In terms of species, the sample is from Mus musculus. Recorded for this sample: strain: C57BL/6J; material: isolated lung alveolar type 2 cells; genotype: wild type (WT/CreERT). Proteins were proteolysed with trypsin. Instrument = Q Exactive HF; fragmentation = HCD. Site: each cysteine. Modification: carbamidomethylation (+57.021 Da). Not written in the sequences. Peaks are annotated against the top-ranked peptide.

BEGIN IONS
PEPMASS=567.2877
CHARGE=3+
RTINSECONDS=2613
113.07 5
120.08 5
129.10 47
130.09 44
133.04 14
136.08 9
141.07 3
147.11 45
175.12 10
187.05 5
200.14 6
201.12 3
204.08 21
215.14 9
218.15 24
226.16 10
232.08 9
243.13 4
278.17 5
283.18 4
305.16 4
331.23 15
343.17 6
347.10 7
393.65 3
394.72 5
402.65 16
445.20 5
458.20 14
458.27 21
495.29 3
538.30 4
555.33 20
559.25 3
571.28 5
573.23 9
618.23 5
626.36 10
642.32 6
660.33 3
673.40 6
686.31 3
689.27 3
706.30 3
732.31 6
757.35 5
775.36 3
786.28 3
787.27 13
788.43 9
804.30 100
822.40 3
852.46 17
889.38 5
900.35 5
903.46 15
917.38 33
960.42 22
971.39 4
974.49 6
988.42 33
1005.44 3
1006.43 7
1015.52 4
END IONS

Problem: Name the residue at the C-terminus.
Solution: R (arginine).

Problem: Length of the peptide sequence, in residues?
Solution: Its length is 15 residues.

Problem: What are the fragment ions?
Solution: 133.04 [imm C(cam)]; 136.08 [imm Y]; 175.12 [y(1)]; 215.14 [a(2)]; 243.13 [b(2)]; 278.17 [y(5)^2]; 343.17 [b(6)^2]; 458.27 [y(4)]; 538.30 [y(5)-17]; 555.33 [y(5)]; 626.36 [y(6)]; 852.46 [y(8)]; 1015.52 [y(9)]

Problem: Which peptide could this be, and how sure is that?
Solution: IECGPKYPEAPPSVR
Probability: 0.99
Not ruled out: none

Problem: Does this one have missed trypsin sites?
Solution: The missed-cleavage count is 1, with no cut after K6.

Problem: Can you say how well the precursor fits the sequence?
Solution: Computed m/z 567.2873, giving +0.8 ppm error.